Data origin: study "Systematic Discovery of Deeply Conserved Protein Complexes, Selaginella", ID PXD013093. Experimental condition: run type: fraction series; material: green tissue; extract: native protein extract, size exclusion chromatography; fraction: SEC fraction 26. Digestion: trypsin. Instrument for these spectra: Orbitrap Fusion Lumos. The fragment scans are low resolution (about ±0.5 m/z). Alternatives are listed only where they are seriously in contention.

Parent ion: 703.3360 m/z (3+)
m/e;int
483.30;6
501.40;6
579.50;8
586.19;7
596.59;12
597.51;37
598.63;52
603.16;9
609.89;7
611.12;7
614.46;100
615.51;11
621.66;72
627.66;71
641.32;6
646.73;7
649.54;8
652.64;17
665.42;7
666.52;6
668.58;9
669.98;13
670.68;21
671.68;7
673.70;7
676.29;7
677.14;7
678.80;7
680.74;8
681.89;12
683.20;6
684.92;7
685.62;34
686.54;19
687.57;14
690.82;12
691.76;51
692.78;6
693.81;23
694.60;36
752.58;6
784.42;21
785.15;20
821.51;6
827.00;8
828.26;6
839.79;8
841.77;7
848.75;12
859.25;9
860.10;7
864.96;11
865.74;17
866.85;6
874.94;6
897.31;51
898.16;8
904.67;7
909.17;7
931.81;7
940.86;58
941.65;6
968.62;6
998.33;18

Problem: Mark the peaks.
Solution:
ion	m/z
y5	665.42
y10++	603.16
y11++ +V	652.64
y13++ +YT	784.42
y14++ +Q	848.75
y15++ +P	897.31
y15+++	598.63
y16++ +S	940.86
y16+++	627.66
y17++ +D	998.33
b11++	614.46
b12-H2O++	669.98

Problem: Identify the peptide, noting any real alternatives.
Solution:
* LDSPQYTVVHSESDFEVR - firm

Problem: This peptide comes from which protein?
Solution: Heme-binding protein 2-like (SELMODRAFT_270508, D8R2V0), residues 23 to 40 (other genes whose proteins hold it: 1).

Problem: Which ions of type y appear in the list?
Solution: y5, y10, y11, y13, y14, y15, y16 and y17.

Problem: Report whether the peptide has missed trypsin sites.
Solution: No missed cleavages.